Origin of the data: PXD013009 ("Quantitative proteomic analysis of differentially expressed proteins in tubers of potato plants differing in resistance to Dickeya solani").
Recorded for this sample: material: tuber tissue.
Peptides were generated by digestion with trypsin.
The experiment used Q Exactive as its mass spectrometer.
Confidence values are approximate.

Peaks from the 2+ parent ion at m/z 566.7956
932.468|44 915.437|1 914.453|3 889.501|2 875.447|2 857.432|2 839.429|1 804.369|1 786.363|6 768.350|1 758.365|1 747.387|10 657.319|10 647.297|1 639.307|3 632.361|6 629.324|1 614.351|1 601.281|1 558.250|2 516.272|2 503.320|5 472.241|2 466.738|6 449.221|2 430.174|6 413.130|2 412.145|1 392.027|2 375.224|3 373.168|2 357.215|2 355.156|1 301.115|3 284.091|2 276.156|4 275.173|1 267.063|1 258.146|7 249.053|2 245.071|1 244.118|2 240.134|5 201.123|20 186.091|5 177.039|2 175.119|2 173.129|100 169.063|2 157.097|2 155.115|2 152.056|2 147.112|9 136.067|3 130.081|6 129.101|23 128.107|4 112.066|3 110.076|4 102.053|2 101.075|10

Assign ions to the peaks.
- y1-18, 129.101
- y1, 147.112
- VG internal, 157.097
- a2, 173.129
- b2, 201.123
- b3-18, 240.134
- b3, 258.146
- y2, 276.156
- GQD internal, 301.115
- y3-18, 357.215
- y3, 375.224
- y8(2+), 466.738
- DEKV internal, 472.241
- y4, 503.320
- y9(2+), 516.272
- y5-18, 614.351
- y5, 632.361
- y6, 747.387
- b7, 758.365
- b8-18, 839.429
- b8, 857.432
- y7, 875.447
- y8-18, 914.453
- y8-17, 915.437
- y8, 932.468

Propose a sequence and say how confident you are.
TVGQDEKVEK
Match probability: 99%

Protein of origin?
Uncharacterized protein (KY290_002747, A0ABQ7WT47), residues 628 to 637 (other genes whose proteins hold it: 1).

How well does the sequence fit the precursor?
Expected m/z 566.7959; deviation -0.5 ppm.